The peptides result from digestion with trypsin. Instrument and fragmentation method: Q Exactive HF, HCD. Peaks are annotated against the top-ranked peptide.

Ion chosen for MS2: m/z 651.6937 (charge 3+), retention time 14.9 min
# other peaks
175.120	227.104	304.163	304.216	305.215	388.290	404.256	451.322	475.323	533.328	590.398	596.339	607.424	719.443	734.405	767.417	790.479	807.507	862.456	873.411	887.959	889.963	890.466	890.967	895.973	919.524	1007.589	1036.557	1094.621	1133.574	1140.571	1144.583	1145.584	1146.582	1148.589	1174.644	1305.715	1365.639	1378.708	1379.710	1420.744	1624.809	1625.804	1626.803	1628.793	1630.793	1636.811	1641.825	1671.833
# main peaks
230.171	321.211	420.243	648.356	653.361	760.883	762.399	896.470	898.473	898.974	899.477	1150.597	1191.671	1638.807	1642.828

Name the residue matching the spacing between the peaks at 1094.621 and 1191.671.
The distance between the peaks is 97.050, which fits the residue mass of proline (P), 97.053.

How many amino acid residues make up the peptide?
The peptide has 12 residues.

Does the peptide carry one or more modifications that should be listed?
Yes. The peptide carries the following: a TMTpro tag on the N-terminus and a TMTpro tag on K12.

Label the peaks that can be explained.
648.356 [b3], 762.399 [b4], 1191.671 [y8], 420.243 [b1], 653.361 [y9 2+], 767.417 [y11 2+], 305.215 [cleaved tag], 451.322 [y1], 596.339 [y8 2+], 404.256 [y4 2+], 1420.744 [y10], 1305.715 [y9], 304.216 [y2 2+], 533.328 [b2], 807.507 [y4], 790.479 [y4-NH3], 590.398 [y2-NH3], 607.424 [y2], 734.405 [a4], 1094.621 [y7], 1174.644 [y8-NH3], 719.443 [y3-NH3], 1007.589 [y6], 919.524 [y5-NH3]

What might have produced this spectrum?
[+304.2071]-DIDNPSAEAERK[+304.2071]
Est. probability: 99%
Close rivals: nothing close